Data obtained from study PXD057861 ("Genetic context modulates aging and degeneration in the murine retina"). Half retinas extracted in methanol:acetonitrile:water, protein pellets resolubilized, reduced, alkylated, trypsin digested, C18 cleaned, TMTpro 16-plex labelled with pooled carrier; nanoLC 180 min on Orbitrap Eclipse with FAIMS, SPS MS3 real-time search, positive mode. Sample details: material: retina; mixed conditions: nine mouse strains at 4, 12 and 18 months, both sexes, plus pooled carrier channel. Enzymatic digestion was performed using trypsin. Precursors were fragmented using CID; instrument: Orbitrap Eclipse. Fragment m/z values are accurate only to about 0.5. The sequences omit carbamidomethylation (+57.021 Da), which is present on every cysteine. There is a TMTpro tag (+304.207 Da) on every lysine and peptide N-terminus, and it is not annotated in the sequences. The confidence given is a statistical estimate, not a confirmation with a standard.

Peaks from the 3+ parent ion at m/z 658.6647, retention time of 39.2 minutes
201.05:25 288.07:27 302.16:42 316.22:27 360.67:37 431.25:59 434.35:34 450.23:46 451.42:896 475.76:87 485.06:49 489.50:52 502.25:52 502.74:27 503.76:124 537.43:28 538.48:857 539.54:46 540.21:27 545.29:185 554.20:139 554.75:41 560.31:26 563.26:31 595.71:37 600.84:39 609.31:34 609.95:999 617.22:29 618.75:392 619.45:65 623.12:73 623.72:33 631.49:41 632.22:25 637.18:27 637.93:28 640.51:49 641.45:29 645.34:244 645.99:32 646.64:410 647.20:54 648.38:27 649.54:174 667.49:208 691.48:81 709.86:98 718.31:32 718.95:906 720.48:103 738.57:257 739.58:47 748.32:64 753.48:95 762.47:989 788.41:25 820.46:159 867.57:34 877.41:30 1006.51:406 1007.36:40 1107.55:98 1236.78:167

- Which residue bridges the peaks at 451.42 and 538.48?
  The difference is 87.06, which corresponds to serine (S), residue mass 87.03.

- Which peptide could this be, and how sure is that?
  EEQEGETEAESK (99%)

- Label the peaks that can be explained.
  {"451.42": "y1+", "475.76": "y6-H2O++", "485.06": "y6++", "503.76": "b6++", "538.48": "y2+", "539.54": "y2+ isotope", "545.29": "b2-H2O+ or b7-H2O++", "554.20": "b7++", "563.26": "b2+", "609.95": "b8-H2O++", "618.75": "b8++", "645.34": "b9-H2O++", "649.54": "y3-H2O+", "667.49": "y3+", "691.48": "b3+", "709.86": "b10-H2O++", "718.95": "b10++", "720.48": "y4-H2O+", "738.57": "y4+", "739.58": "y4+ isotope", "753.48": "b11-H2O++", "762.47": "b11++", "820.46": "b4+", "867.57": "y5+", "877.41": "b5+", "1006.51": "b6+", "1007.36": "b6+ isotope", "1107.55": "b7+", "1236.78": "b8+"}

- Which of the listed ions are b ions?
  b2, b3, b4, b5, b6, b7, b8, b10 and b11.

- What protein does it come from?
  Sodium/potassium/calcium exchanger 1 (Slc24a1, Q91WD8), residues 825 to 836.